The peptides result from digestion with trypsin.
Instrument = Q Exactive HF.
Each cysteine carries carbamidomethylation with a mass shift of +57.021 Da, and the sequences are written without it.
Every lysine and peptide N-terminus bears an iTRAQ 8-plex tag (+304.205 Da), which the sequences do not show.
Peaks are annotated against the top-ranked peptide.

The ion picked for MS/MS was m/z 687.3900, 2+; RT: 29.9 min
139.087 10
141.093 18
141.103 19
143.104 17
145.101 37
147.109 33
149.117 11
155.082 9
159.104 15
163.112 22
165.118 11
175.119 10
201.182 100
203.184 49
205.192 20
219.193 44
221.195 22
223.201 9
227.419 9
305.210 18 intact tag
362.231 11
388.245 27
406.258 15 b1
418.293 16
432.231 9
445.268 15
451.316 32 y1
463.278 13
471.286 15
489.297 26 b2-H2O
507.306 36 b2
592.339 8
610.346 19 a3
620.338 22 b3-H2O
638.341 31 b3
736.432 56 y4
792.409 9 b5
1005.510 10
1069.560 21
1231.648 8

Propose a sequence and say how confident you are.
{"TTMPGMK": "highly likely, 95%"}

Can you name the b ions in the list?
b1, b2, b3 and b5.

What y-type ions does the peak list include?
y1 and y4.